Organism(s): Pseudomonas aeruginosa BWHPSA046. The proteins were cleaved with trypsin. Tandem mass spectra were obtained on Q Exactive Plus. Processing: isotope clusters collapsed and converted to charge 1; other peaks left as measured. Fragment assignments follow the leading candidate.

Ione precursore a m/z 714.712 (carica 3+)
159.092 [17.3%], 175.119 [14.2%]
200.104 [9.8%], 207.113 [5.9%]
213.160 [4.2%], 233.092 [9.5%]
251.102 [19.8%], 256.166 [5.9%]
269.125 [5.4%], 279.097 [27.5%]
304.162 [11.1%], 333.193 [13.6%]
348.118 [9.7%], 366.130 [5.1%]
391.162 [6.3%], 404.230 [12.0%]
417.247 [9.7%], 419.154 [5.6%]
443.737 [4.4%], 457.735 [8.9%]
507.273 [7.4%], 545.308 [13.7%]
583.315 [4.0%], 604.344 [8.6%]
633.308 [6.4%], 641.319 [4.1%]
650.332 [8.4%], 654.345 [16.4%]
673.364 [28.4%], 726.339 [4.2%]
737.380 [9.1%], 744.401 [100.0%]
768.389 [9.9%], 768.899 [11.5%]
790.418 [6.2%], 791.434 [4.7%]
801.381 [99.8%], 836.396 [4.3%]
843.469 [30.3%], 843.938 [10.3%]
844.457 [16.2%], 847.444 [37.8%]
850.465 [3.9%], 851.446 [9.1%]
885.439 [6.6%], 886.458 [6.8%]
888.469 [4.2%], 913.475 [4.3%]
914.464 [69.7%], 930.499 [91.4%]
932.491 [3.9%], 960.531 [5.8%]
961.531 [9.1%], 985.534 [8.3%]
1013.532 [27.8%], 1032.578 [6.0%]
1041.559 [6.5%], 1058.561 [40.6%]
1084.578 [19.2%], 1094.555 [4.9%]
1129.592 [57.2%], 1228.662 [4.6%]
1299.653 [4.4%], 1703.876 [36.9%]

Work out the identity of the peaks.
175.12 y1 +R | 304.16 y2 +E | 417.25 y3 +L | 545.31 y4 +Q | 673.36 y5 +Q | 744.40 y6 +A | 843.47 y7 +V | 930.50 y8 +S | 1058.56 y9 +Q | 1129.59 y10 +A | 1228.66 y11 +V | 583.32 b5 | 654.35 b6 +A | 801.38 b7 +M(ox) | 914.46 b8 +L | 457.74 b8^2+ | 1013.53 b9 +V | 507.27 b9^2+ | 1084.58 b10 +A | 1299.65 b12 +QS | 650.33 b12^2+ | 913.48 y8-NH3 | 737.38 b7-CH4SO | 850.47 b8-CH4SO | 790.42 b15-H2O^2+ | 985.53 a9 | 200.10 AQ internal | 213.16 LV internal

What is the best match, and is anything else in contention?
KPELDAM(ox)LVAQSVAQQLER, near certain

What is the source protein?
Small ribosomal subunit protein uS3 (rpsC, Q9HWE1), residues 108 to 126.

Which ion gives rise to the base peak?
Identity of m/z 744.401: y6 - the last 6 residues (AQQLER), charge 1+.

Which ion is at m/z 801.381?
mz=801.381; ion=b7; description=the first 7 residues (KPELDAM), charge 1+

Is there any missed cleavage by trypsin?
No missed cleavages.